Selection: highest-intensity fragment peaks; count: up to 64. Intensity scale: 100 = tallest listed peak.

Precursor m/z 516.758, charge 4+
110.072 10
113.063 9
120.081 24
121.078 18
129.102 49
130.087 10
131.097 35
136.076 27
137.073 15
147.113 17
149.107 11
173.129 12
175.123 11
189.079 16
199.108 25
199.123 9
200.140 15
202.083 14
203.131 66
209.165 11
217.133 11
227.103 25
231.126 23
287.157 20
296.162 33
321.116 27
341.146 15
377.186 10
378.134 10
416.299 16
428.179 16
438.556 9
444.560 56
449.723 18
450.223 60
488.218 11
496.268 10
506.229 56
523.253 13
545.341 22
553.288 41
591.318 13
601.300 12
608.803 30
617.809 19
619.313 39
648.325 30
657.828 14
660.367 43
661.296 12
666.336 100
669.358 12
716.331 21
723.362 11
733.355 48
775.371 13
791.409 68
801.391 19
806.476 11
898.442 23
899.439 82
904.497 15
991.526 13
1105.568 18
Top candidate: KTM[+15.9949]EINPENSIMDELRK
Reliability: confident
Other candidates: n/a
Molecular formula: C85H146N24O31S2 | Explained intensity: 57% | Residues whose order the peaks leave open: K1-M3, L15-R16
Ions assigned: 129.102 [y(1)-H2O] | 130.087 [y(1)-NH3] | 147.113 [y(1)] | 199.108 [internal PE-CO] | 200.140 [y(3)-NH3²⁺] | 202.083 [internal NS] | 227.103 [internal PE] | 341.146 [internal NPE] | 377.186 [b(3)] | 378.134 [internal TM[+15.9949]E] | 416.299 [y(3)] | 428.179 [internal PENS] | 444.560 [y(11)³⁺] | 488.218 [b(4)-H2O] | 496.268 [y(8)²⁺] | 506.229 [b(4)] | 545.341 [y(4)] | 553.288 [y(9)²⁺] | 591.318 [a(5)] | 601.300 [b(5)-H2O] | 608.803 [y(10)-H2O²⁺] | 617.809 [y(10)²⁺] | 619.313 [b(5)] | 657.828 [y(11)-NH3²⁺] | 660.367 [y(5)] | 666.336 [y(11)²⁺] | 669.358 [b(6)-CH4SO] | 716.331 [b(6)-NH3] | 723.362 [y(12)²⁺] | 733.355 [b(6)] | 791.409 [y(6)] | 904.497 [y(7)] | 991.526 [y(8)] | 1105.568 [y(9)]

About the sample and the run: Sample origin: Arabidopsis thaliana. Sample details: material: aerial parts; treatment: wind 4 m/s for 5 min; genotype: MKK2-TurboID transgenic. Instrument | Orbitrap Fusion Lumos.